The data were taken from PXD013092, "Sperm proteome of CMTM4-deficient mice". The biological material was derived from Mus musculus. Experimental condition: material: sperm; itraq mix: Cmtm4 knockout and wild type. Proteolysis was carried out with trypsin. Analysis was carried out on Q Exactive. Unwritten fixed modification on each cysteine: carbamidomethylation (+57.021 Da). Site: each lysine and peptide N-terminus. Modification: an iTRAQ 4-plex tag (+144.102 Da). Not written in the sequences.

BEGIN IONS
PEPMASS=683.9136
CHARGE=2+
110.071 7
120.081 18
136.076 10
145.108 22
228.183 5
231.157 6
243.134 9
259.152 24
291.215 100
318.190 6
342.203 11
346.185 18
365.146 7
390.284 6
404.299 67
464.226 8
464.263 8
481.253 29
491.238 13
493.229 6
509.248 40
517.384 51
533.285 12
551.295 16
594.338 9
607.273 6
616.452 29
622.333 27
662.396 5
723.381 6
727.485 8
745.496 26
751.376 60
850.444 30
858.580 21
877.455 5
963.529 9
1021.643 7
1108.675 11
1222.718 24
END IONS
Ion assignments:
y1	291.215
y2	404.299
y3	517.384
y4	616.452
y5	745.496
y6	858.580
y7	1021.643
y8	1108.675
b1	259.152
b2	346.185
b3	509.248
b4	622.333
b5	751.376
b6	850.444
b7	963.529
y5-18	727.485
b3-18	491.238
a1	231.157
a2	318.190
a3	481.253
a4	594.338
a5	723.381
int(LE)	243.134
int(LEV)	342.203
int(SYLE)	493.229
imm(Y)	136.076
intact tag	145.108
Matches:
  NSYLEVLLK, probability 0.99
Chemical formula: C58[13C]6H107N13[15N]2O17
Calculated mass: 1365.8111 Da
Error: +1.1 ppm
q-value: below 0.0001
Source protein: Protein disulfide-isomerase A6 (Pdia6, Q922R8)
Protein positions: 314-322
Neutral mass: 1365.813 Da